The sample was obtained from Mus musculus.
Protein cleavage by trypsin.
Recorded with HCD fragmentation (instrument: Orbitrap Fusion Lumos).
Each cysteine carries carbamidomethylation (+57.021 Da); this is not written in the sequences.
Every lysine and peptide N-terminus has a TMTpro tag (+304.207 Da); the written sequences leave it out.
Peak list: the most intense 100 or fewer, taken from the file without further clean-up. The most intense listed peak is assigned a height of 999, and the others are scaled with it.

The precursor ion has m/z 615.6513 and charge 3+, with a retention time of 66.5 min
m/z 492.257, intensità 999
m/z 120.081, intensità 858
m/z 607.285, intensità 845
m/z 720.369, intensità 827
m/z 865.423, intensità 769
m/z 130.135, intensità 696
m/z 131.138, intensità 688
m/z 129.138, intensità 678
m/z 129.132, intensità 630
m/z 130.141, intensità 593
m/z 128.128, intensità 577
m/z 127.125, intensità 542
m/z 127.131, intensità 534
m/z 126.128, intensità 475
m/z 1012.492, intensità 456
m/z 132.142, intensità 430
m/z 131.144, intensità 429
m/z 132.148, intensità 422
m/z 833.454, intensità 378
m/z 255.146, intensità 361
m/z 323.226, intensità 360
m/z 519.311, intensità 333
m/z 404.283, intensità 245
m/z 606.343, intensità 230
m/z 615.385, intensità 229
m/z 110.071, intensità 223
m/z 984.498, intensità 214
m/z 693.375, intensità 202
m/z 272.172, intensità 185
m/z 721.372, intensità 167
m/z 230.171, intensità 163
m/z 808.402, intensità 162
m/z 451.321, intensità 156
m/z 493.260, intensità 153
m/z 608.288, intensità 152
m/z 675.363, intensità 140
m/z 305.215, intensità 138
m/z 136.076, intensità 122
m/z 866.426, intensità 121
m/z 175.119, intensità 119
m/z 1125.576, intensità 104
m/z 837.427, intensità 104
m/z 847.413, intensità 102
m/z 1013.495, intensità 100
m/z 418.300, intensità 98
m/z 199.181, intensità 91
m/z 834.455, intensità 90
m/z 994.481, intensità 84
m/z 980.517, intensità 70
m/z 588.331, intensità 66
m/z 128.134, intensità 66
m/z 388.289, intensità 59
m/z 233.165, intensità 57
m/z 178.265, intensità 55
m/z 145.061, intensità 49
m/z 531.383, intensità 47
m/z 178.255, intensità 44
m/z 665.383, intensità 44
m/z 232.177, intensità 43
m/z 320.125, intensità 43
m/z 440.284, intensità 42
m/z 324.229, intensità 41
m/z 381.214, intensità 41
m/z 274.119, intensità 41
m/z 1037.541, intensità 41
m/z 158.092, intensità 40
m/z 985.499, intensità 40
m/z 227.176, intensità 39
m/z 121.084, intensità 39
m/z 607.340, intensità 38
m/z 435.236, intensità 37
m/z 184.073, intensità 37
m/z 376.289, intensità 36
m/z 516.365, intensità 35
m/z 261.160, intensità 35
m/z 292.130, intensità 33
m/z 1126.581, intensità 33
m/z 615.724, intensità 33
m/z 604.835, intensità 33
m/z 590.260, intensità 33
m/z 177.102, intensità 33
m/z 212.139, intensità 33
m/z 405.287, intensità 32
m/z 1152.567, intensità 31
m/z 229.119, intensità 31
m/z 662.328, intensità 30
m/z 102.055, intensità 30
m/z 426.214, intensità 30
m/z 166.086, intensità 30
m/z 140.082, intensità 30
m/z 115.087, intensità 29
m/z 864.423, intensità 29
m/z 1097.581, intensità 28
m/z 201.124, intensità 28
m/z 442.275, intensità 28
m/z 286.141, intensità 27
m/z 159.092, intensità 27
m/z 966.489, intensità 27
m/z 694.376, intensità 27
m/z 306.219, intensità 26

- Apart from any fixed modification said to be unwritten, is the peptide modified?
  Yep: deamidation on N5.

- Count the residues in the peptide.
  Residue count: 14.

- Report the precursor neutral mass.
  A neutral mass of 1843.932 Da follows from (m/z − 1.00728) × 3.

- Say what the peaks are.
  175.119 y1 +R, 272.172 y2 +P, 435.236 y3 +Y, 492.257 y4 +G, 607.285 y5 +D, 720.369 y6 +I, 833.454 y7 +L, 980.517 y8 +F, 1037.541 y9 +G, 1152.567 y10 +N(deam), 404.283 b1 +V, 519.311 b2 +D, 606.343 b3 +S, 693.375 b4 +S, 808.402 b5 +N(deam), 865.423 b6 +G, 1012.492 b7 +F, 1125.576 b8 +L, 158.092 y1-NH3, 255.146 y2-NH3, 590.260 y5-NH3, 588.331 b3-H2O, 675.363 b4-H2O, 847.413 b6-H2O, 994.481 b7-H2O, 376.289 a1, 665.383 a4, 837.427 a6, 984.498 a7, 1097.581 a8, 199.181 internal-LI-CO, 201.124 internal-ID-CO, 227.176 internal-LI, 229.119 internal-ID, 233.165 internal-FL-CO, 261.160 internal-FL, 286.141 internal-IDG, 320.125 internal-N(deam)GF, 120.081 Imm-F, 136.076 Imm-Y, 305.215 cleaved tag, 126.128 reporter ion, 127.125 reporter ion, 127.131 reporter ion, 128.128 reporter ion, 128.134 reporter ion, 129.132 reporter ion, 129.138 reporter ion, 130.135 reporter ion, 130.141 reporter ion, 131.138 reporter ion, 131.144 reporter ion, 132.142 reporter ion, 132.148 reporter ion, 121.084 Imm-F M+1, 306.219 cleaved tag M+1, 405.287 b1 M+1, 493.260 y4 M+1, 608.288 y5 M+1, 694.376 b4 M+1, 721.372 y6 M+1, 834.455 y7 M+1, 866.426 b6 M+1, 985.499 a7 M+1, 1013.495 b7 M+1, 1126.581 b8 M+1

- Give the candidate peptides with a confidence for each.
  VDSSN(deam)GFLIDGYPR, probability 0.99